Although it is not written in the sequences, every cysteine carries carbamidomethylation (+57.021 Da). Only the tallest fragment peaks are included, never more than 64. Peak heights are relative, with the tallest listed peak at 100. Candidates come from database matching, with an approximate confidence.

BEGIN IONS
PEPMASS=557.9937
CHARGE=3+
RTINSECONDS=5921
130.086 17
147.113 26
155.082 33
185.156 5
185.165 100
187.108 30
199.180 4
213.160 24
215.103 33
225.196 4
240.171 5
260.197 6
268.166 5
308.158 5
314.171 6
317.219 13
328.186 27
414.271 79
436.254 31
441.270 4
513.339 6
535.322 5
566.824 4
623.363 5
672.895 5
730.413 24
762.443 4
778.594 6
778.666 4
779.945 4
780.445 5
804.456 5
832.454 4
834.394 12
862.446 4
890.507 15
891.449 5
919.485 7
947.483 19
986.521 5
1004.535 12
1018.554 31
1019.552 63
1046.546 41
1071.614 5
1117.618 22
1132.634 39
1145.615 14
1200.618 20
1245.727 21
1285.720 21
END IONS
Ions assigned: 147.113: y1, 260.197: y2, 317.219: y3, 414.271: y4, 513.339: y5, 1019.552: y9, 1132.634: y10, 566.824: y10++, 1245.727: y11, 623.363: y11++, 672.895: y12++, 730.413: y13++, 779.945: y14++, 213.160: b2, 328.186: b3, 804.456: b7, 1046.546: b9, 130.086: y1-NH3, 185.165: a2, 1018.554: a9, 155.082: PG internal, 187.108: VD-CO internal, 215.103: VD internal, 268.166: PGI internal, 314.171: VDV internal, 441.270: DVLL internal, 780.445: y14++ isotope
Likeliest peptide: IVDVLLEQNIVPGIK with a sodium ion in place of a proton (+21.982 Da); the site is not settled
Confidence: 0.90
Protein match: Fructose-bisphosphate aldolase (KK1_021898, A0A151TMM9)
Observed mass: 1670.959 Da

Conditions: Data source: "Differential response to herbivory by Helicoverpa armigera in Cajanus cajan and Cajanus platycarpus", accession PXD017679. Sample: Cajanus cajan. Conditions of this sample: material: leaf. The protease used was trypsin. The experiment used Q Exactive HF as its mass spectrometer.